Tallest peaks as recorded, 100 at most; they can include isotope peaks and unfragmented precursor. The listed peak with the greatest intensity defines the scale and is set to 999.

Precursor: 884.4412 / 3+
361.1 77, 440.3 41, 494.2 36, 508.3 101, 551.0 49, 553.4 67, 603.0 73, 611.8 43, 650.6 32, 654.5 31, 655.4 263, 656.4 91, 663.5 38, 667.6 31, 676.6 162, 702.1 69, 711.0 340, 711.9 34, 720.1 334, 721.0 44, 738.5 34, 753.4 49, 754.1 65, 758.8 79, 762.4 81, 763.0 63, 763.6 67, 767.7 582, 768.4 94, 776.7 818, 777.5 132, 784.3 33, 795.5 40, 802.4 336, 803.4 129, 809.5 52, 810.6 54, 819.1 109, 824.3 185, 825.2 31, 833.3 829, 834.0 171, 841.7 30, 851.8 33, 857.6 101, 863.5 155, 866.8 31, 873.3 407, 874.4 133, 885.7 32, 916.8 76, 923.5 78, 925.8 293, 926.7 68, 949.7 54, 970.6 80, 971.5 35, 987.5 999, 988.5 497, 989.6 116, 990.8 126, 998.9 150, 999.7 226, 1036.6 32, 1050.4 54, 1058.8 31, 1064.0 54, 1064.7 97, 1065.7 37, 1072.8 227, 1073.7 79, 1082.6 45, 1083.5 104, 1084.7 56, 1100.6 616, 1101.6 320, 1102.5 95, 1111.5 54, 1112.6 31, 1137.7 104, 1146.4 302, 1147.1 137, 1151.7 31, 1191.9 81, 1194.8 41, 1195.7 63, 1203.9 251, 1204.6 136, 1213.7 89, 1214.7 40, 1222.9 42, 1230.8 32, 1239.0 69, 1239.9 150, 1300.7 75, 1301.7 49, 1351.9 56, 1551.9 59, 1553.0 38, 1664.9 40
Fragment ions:
mz,ion
987.5,y8+
833.3,b16++
776.7,b15++
1100.6,y9+
767.7,b15-H2O++
988.5,y8+ isotope
873.3,y7+
711.0,b14-H2O++
802.4,y6+
720.1,b14++
1101.6,y9+ isotope
1146.4,b21++
925.8,b18++
655.4,y5+
1203.9,b22++
1072.8,b20++
824.3,b16-H2O++
676.6,b13++
998.9,b19++
1204.6,b12-H2O+
874.4,y7+ isotope
803.4,y6+ isotope
1083.5,y9-NH3+
508.3,y4+
1064.7,b10+
656.4,y5+ isotope
1213.7,y10+
1191.9,y22++
1300.7,y11+
763.6,b7+
553.4,b5+
1551.9,b15+
1351.9,b13+
1084.7,y9-NH3+ isotope
949.7,b9+
1301.7,y11+ isotope
1082.6,y9-H2O+
611.8,b12++
1214.7,y10+ isotope
1664.9,b16+
1553.0,b15+ isotope
1065.7,b10+ isotope
1036.6,a10+
1151.7,b11+
Peptide call: IRPGEPLSVDSAESLINAM(+15.99)FFDAR, probability 95%
Elemental formula: C116H183N31O38S | Mass error: -1.6 ppm | Explained intensity: 71% | Species: Butyrivibrio fibrisolvens | Neutral mass: 2650.302 Da | Order taken from the database: I1-R2, P3-E5, P6-L7, S8-V9, A23-R24

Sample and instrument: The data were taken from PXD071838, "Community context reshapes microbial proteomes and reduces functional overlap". Peptides were generated by digestion with trypsin. These are CID spectra. MS2 resolution: low (0.5 m/z tolerance).